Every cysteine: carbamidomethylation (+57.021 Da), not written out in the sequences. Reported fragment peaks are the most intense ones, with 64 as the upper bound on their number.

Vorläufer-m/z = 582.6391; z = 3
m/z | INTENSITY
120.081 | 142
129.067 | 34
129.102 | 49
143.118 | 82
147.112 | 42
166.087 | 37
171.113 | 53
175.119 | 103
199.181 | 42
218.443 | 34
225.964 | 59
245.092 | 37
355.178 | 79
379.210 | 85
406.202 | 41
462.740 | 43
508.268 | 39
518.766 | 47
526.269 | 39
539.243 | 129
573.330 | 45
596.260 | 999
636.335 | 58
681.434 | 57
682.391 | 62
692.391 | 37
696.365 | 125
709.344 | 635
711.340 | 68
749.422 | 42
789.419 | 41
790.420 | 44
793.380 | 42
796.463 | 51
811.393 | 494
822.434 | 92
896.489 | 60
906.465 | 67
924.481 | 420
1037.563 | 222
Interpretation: STVHTAVDLLLGCFGR
Certainty: 99%
Precursor mass error: +1.4 ppm | Matched intensity: 81% | Bond coverage: 9 of 15 | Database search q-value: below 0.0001 | Measured neutral mass: 1744.895 Da | Order taken from the database: S1-T5, A6-V7, F14-G15
Ions assigned: immonium F = 120.081; int(AV-CO) = 143.118; int(AV) = 171.113; y1 = 175.119; y6++ = 355.178; y3 = 379.210; b8++ = 406.202; b9++ = 462.740; b5 = 526.269; y4 = 539.243; y5 = 596.260; b7 = 696.365; y6 = 709.344; b8-H2O = 793.380; b8 = 811.393; y7 = 822.434; a9 = 896.489; b9-H2O = 906.465; b9 = 924.481; b10 = 1037.563

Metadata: The sample was obtained from Scophthalmus maximus. The sample: material: liver lipid droplets; time: 48 hours post-injection; treatment: PBS injection (control). The proteins had been digested by trypsin. Instrument used: Q Exactive HF. Fragmentation used: HCD.